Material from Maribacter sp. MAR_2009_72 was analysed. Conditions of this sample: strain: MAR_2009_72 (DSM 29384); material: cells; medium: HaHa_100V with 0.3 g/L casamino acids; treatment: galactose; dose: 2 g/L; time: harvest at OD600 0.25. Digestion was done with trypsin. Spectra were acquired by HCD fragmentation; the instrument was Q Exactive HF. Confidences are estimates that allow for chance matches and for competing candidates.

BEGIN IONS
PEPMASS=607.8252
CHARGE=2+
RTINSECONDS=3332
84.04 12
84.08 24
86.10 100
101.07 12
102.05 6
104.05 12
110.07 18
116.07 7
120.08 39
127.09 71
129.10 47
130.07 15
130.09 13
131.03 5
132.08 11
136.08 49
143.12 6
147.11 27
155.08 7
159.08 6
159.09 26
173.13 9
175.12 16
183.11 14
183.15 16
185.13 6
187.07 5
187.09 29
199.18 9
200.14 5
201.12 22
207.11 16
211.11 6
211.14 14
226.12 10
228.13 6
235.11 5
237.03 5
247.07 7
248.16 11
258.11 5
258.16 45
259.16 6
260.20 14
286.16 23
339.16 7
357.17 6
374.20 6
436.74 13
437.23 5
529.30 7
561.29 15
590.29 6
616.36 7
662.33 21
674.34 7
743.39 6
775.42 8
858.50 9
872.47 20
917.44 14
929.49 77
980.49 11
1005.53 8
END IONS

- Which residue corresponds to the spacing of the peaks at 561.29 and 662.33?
  The two peaks differ by 101.04; this matches threonine (T), residue mass 101.05.

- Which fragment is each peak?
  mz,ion
147.11,y1 +K
260.20,y2 +L
561.29,y5 +GDE
662.33,y6 +T
775.42,y7 +L
872.47,y8 +P
436.74,y8^2
929.49,y9 +G
286.16,b2 +VW
129.10,y1-H2O
130.09,y1-NH3
258.16,a2
84.04,imm. E-H2O
84.08,imm. K-NH3
86.10,imm. L/I
102.05,imm. E
159.09,imm. W

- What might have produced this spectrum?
    VWGPLTGDELK [0.99]

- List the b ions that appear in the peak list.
  b2.

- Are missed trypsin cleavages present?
  Zero.

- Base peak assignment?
  m/z 86.10 = imm. L/I; the immonium ion of leucine or isoleucine.

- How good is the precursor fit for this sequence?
  Taking 607.8244 as the calculated m/z, the error equals +1.3 ppm.